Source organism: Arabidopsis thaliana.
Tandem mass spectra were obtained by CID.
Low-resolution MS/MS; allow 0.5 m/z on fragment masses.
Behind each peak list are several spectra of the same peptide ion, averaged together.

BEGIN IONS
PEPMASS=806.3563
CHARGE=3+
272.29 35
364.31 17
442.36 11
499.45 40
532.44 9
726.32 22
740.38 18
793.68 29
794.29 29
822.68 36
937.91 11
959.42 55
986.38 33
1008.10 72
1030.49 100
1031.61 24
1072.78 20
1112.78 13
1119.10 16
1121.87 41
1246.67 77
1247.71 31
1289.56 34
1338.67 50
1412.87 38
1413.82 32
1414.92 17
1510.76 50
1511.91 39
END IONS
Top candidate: (me2)-VFEQQGIEAPS(ph)DDDDFIEVR
Reliability: 90%
Other candidates: none
Modified residues: dimethylation on the N-terminus and phosphorylation on S11
Formula: C102H154N25O41P
Theoretical neutral mass: 2416.0472 Da
Order taken from the database: V1-Q4, Q5-I7, P10-I17, E18-V19
Labelled peaks:
- b4, 532.44
- y13++, 794.29
- b8, 959.42
- b17++, 1008.10
- b9, 1030.49
- b9 isotope, 1031.61
- b18++ or b19-H3PO4++, 1072.78
- b19-H2O++, 1112.78
- b19++, 1121.87